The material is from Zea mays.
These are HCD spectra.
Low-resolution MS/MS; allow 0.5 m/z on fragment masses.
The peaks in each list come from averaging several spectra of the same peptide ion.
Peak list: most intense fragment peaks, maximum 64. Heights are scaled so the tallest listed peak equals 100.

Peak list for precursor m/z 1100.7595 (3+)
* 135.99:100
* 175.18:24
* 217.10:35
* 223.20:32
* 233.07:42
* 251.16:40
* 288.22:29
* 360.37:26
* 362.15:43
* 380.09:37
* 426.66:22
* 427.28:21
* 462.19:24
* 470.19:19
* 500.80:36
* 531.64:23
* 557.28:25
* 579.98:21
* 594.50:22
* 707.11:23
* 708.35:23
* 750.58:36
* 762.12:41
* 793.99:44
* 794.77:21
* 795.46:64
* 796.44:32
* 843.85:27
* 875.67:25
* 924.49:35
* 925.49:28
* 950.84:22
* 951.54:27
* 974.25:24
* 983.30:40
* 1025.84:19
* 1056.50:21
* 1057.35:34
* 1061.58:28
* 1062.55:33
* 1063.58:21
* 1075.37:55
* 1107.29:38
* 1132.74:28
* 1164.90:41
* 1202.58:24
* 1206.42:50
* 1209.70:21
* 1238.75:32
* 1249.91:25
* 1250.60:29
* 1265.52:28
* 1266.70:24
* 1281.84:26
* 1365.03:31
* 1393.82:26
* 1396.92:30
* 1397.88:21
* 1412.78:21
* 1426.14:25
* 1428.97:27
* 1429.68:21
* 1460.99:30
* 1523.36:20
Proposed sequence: YSEAGDDSFDTM(+15.99)SQ(+0.98)YSSFGM(+15.99)HESNSFGQR - strong
PTMs: oxidation on M12, deamidation on Q14 and oxidation on M20
Elemental formula: C137H190N36O56S2
Monoisotopic mass: 3299.2568 Da
Intensity explained: 50%
Order not shown by the fragments: Y1-S2, G5-S8, S13-Q14, G19-M20, S23-N24, S25-F26, G27-Q28
Labelled peaks:
* 175.18 = y1
* 360.37 = y3
* 594.50 = y5
* 795.46 = y7
* 924.49 = y8
* 1061.58 = y9
* 531.64 = y9++
* 1265.52 = y11
* 1412.78 = y12
* 707.11 = y12++
* 750.58 = y13++
* 793.99 = y14++
* 875.67 = y15++
* 983.30 = y17++
* 1057.35 = y18++
* 1107.29 = y19++
* 1164.90 = y20++
* 1238.75 = y21++
* 950.84 = y25+++
* 1460.99 = y26++
* 251.16 = b2
* 380.09 = b3
* 233.07 = b2-H2O
* 362.15 = b3-H2O
* 223.20 = a2
* 135.99 = imm. Y
* 796.44 = y7 iso1
* 1266.70 = y11 iso1